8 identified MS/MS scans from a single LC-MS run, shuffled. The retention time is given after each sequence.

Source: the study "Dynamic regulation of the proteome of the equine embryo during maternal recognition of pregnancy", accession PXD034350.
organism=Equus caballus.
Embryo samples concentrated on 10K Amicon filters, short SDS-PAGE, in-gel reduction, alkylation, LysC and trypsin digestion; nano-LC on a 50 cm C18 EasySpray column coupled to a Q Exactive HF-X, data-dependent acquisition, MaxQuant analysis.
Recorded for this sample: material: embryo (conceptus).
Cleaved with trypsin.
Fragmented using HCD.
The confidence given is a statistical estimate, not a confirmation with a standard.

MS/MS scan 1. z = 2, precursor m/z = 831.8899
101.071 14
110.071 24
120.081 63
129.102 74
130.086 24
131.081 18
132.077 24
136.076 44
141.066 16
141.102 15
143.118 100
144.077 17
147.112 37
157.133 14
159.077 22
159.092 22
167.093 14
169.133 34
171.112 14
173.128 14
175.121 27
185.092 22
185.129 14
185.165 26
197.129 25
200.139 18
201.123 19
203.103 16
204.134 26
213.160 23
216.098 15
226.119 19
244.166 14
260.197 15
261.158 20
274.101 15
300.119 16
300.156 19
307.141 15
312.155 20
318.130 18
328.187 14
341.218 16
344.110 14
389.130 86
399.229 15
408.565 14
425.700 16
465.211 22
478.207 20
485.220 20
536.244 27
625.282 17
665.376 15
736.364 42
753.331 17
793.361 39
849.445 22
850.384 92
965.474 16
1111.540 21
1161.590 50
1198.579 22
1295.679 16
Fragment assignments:
* 147.11 = y1 +K
* 465.21 = y4 +GC(cam)T
* 536.24 = y5 +A
* 736.36 = y7 +SI
* 849.45 = y8 +L
* 1111.54 = y10 +DF
* 203.10 = b2 +TT
* 318.13 = b3 +D
* 129.10 = y1-18
* 130.09 = y1-17
* 185.09 = b2-18
* 300.12 = b3-18
* 120.08 = F immonium
Rank 1: TTDFSDFLSIAGC(cam)TK, probability 0.99
Elution time: 43.7 minutes

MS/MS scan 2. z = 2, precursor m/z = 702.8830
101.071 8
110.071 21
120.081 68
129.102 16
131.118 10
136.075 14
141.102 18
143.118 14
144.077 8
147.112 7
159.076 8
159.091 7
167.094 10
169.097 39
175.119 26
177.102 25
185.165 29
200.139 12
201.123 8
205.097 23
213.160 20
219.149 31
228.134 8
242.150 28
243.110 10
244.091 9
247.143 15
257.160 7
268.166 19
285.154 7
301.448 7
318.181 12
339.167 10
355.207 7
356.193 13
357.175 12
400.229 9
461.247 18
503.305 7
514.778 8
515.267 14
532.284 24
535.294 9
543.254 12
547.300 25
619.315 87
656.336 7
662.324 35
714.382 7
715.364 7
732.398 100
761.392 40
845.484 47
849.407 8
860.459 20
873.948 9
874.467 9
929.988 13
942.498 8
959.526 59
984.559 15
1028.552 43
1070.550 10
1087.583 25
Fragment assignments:
* 175.12 = y1 +R
* 461.25 = y4 +SQA
* 532.28 = y5 +A
* 619.32 = y6 +S
* 732.40 = y7 +L
* 845.48 = y8 +L
* 959.53 = y9 +N
* 1087.58 = y10 +Q
* 205.10 = b2 +GF
* 318.18 = b3 +L
* 714.38 = y7-18
* 942.50 = y9-17
* 1070.55 = y10-17
* 535.29 = y10-18^2
* 543.25 = b5-17
* 656.34 = b6-17
* 177.10 = a2
* 159.08 = internal SA
* 200.14 = internal NL-28
* 201.12 = internal LS
* 228.13 = internal NL
* 242.15 = internal LQ
* 243.11 = internal QN
* 356.19 = internal LQN
* 101.07 = Q immonium
* 120.08 = F immonium
Rank 1: GFLQNLLSASQAR, probability 0.99
Elution time: 43.3 minutes

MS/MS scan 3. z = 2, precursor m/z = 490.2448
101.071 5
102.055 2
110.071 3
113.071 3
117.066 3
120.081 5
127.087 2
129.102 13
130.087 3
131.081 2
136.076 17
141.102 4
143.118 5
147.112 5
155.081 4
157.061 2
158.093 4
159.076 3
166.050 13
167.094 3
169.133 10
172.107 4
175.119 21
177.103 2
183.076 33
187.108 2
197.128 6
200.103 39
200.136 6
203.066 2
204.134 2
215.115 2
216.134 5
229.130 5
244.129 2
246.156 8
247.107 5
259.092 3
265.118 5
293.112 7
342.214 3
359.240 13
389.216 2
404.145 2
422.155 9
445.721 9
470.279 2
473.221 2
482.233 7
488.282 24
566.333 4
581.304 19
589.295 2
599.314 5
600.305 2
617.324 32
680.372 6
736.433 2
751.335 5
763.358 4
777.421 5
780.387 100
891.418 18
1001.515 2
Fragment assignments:
* 175.12 = y1 +R
* 246.16 = y2 +A
* 359.24 = y3 +L
* 488.28 = y4 +E
* 617.32 = y5 +E
* 780.39 = y6 +Y
* 200.10 = b2 +AQ
* 158.09 = y1-17
* 229.13 = y2-17
* 342.21 = y3-17
* 599.31 = y5-18
* 763.36 = y6-17
* 891.42 = y7-17
* 445.72 = y7-18^2
* 183.08 = b2-17
* 172.11 = a2
* 259.09 = internal EE
* 265.12 = internal YE-28
* 293.11 = internal YE
* 404.15 = internal YEE-18
* 422.16 = internal YEE
* 101.07 = Q immonium
* 102.06 = E immonium
* 136.08 = Y immonium
Rank 1: AQYEELAR, probability 0.90; AQYEEIAR, probability 0.05
These differ only by I and L, which have the same mass.
Elution time: 27.2 minutes

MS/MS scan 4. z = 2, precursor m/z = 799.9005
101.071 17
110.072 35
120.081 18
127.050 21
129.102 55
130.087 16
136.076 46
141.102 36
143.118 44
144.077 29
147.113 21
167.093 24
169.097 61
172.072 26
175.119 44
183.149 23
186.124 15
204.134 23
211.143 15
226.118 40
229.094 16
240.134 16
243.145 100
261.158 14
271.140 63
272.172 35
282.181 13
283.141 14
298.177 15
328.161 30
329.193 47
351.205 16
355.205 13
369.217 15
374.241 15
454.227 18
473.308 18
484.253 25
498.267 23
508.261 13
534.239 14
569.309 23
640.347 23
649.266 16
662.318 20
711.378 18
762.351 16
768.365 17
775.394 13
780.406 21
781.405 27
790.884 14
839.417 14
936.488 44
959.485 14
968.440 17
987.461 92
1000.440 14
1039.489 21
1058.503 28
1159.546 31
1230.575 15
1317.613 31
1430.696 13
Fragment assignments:
* 147.11 = y1 +K
* 534.24 = y4 +EEE
* 649.27 = y5 +D
* 762.35 = y6 +L
* 987.46 = y8 +PQ
* 1058.50 = y9 +A
* 1159.55 = y10 +T
* 1230.58 = y11 +A
* 1317.61 = y12 +S
* 1430.70 = y13 +L
* 169.10 = b2 +AP
* 282.18 = b3 +L
* 129.10 = y1-18
* 130.09 = y1-17
* 351.21 = b4-18
* 141.10 = a2
* 298.18 = internal PLS
* 454.23 = internal PQLD
* 101.07 = Q immonium
Rank 1: APLSATAPQLDEEEK, probability 0.99
Probable second peptide in the scan: AREEPGQAEAPAAAEALGAGGDNEPQAAAPEPR (4+), giving y1 175.12, y2 272.17, y4 498.27, y7 711.38, b7 768.37, y9 936.49, b9 968.44
Elution time: 31.0 minutes

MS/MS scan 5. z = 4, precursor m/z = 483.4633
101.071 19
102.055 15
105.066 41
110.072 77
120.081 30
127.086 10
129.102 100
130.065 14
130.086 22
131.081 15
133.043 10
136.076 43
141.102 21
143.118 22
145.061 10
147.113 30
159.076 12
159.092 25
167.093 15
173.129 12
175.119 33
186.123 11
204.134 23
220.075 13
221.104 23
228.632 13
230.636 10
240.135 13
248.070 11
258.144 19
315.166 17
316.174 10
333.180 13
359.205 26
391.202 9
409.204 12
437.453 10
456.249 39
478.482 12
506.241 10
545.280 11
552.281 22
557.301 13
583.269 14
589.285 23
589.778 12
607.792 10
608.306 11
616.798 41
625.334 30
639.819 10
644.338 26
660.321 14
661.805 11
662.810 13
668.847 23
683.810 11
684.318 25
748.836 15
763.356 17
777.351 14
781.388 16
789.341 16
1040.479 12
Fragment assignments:
* 175.12 = y1 +R
* 359.21 = y3 +PS
* 456.25 = y4 +P
* 228.63 = y4^2
* 557.30 = y5 +T
* 644.34 = y6 +S
* 781.39 = y7 +H
* 391.20 = y7^2
* 1040.48 = y9 +C(cam)V
* 589.29 = y10^2 +H
* 662.81 = y11^2 +F
* 248.07 = b2 +SC(cam)
* 220.08 = a2
* 101.07 = Q immonium
* 110.07 = H immonium
* 120.08 = F immonium
* 133.04 = C(cam) immonium
Rank 1: SC(cam)SGSQFHC(cam)VHSTPPSR, probability 0.99
Elution time: 23.1 minutes

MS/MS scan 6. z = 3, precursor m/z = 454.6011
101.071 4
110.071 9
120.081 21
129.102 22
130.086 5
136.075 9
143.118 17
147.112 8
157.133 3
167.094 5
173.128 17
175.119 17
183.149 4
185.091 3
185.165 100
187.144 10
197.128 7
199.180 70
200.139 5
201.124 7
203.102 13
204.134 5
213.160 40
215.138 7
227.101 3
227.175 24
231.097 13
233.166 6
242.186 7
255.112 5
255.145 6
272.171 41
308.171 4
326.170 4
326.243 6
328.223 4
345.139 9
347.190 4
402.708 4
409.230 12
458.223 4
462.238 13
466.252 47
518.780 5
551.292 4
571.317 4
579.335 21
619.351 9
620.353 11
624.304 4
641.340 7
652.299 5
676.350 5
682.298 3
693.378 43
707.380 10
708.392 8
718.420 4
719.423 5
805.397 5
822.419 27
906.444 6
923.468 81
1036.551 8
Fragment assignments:
* 175.12 = y1 +R
* 272.17 = y2 +P
* 409.23 = y3 +H
* 466.25 = y4 +G
* 579.34 = y5 +L
* 693.38 = y6 +N
* 347.19 = y6^2
* 822.42 = y7 +E
* 923.47 = y8 +T
* 462.24 = y8^2
* 1036.55 = y9 +I
* 518.78 = y9^2
* 213.16 = b2 +VI
* 326.24 = b3 +L
* 255.15 = y2-17
* 676.35 = y6-17
* 805.40 = y7-17
* 402.71 = y7-18^2
* 906.44 = y8-17
* 185.17 = a2
* 187.14 = internal IT-28
* 197.13 = internal IT-18
* 199.18 = internal IL-28
* 203.10 = internal TE-28
* 215.14 = internal IT
* 227.18 = internal IL
* 231.10 = internal TE
* 308.17 = internal LGH
* 328.22 = internal LIT
* 345.14 = internal TEN
* 458.22 = internal ITEN
* 110.07 = H immonium
Rank 1: VILITENLGHPR, probability 0.99
Elution time: 31.8 minutes

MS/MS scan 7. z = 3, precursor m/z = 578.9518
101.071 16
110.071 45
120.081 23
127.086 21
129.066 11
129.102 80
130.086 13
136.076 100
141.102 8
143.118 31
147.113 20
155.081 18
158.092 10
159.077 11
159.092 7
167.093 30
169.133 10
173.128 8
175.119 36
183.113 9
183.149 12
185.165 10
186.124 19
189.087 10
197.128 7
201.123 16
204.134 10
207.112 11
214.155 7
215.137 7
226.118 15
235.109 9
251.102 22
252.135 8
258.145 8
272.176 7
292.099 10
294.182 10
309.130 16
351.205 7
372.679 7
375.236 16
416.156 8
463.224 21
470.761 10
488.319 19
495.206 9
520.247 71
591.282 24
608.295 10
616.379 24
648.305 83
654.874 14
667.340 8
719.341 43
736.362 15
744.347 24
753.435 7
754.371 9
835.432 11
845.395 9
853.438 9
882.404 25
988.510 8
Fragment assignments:
* 175.12 = y1 +R
* 463.22 = y5
* 520.25 = y6 +G
* 591.28 = y7 +A
* 648.31 = y8 +G
* 719.34 = y9 +A
* 882.40 = y10 +Y
* 155.08 = b2 +GP
* 252.14 = b3 +P
* 351.21 = b4 +V
* 667.34 = b8
* 754.37 = b9 +S
* 853.44 = b10 +V
* 158.09 = y1-17
* 736.36 = b9-18
* 835.43 = b10-18
* 127.09 = a2
* 101.07 = internal AG-28
* 129.07 = internal AG
* 159.08 = internal SA
* 169.13 = internal PV-28
* 197.13 = internal PV
* 207.11 = internal YA-28
* 235.11 = internal YA
* 258.15 = internal ASV
* 294.18 = internal PPV
* 136.08 = Y immonium
Rank 1: GPPVSSAASVYAGAGGSGSR, probability 0.99
Elution time: 29.7 minutes

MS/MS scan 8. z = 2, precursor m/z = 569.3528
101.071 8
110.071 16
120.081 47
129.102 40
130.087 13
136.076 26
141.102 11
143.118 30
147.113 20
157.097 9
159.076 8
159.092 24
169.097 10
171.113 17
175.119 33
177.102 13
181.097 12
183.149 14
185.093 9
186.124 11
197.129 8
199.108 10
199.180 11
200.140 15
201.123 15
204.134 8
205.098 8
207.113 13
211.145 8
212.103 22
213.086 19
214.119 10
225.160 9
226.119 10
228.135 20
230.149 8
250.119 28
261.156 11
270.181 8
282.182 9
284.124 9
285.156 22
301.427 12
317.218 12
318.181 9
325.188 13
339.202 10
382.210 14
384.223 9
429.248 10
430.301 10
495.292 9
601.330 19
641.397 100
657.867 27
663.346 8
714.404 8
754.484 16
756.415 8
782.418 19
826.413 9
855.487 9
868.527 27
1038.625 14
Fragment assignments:
* 147.11 = y1 +K
* 317.22 = y3 +GI
* 430.30 = y4 +I
* 641.40 = y6 +PN
* 754.48 = y7 +L
* 868.53 = y8 +N
* 1038.63 = y10 +GL
* 157.10 = b2 +VG
* 270.18 = b3 +L
* 384.22 = b4 +N
* 130.09 = y1-17
* 129.10 = a2
* 285.16 = internal GLN
* 325.19 = internal NLP
* 382.21 = internal PNIG
* 495.29 = internal PNIGI
Rank 1: VGLNLPNIGIK, probability 0.98
Elution time: 38.9 minutes